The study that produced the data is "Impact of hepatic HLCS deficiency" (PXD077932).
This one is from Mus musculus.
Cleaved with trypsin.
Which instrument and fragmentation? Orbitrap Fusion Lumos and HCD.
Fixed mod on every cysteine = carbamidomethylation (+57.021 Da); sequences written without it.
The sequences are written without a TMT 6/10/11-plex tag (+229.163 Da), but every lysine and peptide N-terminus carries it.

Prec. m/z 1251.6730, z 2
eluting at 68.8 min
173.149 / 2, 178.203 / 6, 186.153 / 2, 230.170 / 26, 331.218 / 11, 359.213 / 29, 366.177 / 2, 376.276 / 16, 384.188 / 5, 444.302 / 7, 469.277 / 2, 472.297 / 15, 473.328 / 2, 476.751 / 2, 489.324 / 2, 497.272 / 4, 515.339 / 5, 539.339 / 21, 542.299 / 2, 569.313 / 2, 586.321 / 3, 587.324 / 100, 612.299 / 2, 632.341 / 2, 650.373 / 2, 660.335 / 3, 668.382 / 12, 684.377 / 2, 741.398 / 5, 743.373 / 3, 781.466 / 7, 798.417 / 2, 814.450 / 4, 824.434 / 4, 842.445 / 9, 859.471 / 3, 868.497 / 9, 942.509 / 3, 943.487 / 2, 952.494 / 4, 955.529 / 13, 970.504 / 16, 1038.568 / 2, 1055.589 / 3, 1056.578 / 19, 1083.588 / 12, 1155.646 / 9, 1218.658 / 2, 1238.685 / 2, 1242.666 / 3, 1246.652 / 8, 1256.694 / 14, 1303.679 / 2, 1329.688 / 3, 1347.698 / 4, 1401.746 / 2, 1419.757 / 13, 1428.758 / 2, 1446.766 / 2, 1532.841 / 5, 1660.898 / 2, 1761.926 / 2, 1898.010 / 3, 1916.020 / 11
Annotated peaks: 376.276: y1, 539.339: y2, 668.382: y3, 781.466: y4, 868.497: y5, 955.529: y6, 1056.578: y7, 1155.646: y8, 1256.694: y9, 1419.757: y10, 1532.841: y11, 1660.898: y12, 1916.020: y15, 359.213: b1, 472.297: b2, 587.324: b3, 684.377: b4, 741.398: b5, 842.445: b6, 970.504: b7, 1083.588: b8, 1246.652: b9, 1347.698: b10, 1446.766: b11, 650.373: y3-H2O, 1038.568: y7-H2O, 1238.685: y9-H2O, 1401.746: y10-H2O, 1898.010: y15-H2O, 569.313: b3-H2O, 824.434: b6-H2O, 952.494: b7-H2O, 1329.688: b10-H2O, 1428.758: b11-H2O, 331.218: a1, 444.302: a2, 814.450: a6, 942.509: a7, 1055.589: a8, 1218.658: a9, 1242.666: prec-H2O²⁺, 384.188: int(PGTQ), 497.272: int(PGTQL), 660.335: int(PGTQLY), 230.170: whole tag
Sequences that fit:
- EIDPGTQLYTVTSSLEYK, 0.99
Intensity explained: 90%
Bonds covered: 17 of 17
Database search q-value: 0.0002
Protein: CD166 antigen (Alcam, Q61490)
Position in protein: 191-208
Protein's organism: Mus musculus
Neutral mass: 2501.331 Da
Residues the ladder does not order: none